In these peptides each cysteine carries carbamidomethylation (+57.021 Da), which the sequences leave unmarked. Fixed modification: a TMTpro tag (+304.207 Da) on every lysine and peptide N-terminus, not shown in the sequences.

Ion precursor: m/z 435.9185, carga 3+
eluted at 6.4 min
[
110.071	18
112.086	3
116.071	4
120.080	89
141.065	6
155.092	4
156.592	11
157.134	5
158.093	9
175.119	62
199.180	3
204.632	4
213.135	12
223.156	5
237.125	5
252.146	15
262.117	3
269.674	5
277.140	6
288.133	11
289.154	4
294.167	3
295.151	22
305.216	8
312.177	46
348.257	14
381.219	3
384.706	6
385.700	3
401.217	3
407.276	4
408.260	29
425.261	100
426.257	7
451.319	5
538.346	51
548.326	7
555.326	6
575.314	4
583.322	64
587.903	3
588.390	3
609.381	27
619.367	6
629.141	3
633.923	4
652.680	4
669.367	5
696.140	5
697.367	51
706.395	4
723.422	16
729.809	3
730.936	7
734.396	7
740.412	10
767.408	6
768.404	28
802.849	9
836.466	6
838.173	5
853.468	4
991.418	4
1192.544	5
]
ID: MFNALIHR
Confidence: 99%
Elemental formula: C53[13C]7H97N15[15N]2O13S
Calculated mass: 1304.7348 Da
Mass error: -0.9 ppm
Explained intensity: 76%
Bond coverage: 6 of 7
Organism: Homo sapiens
Peak labels: 425.261 y3 | 120.080 imm. F | 583.322 b2 | 175.119 y1 | 697.367 b3 | 538.346 y4 | 312.177 y2 | 408.260 a1 | 768.404 b4 | 609.381 y5 | 295.151 y2-NH3 | 110.071 imm. H | 723.422 y6 | 213.135 y3²⁺ | 156.592 y2²⁺ | 158.093 y1-NH3 | 305.216 intact tag | 555.326 a2 | 269.674 y4²⁺ | 669.367 a3 | 853.468 y7-NH3 | 706.395 y6-NH3 | 112.086 imm. R-NH3 | 294.167 y2-H2O | 262.117 internal FN

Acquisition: The origin of the sample is Homo sapiens. Sample conditions: run type: fraction series; material: spinal cord tissue; extract: high-pH reversed-phase peptide fraction; fraction: 28. Digestion enzyme: trypsin. MS2 spectra: HCD, acquired on Orbitrap Astral.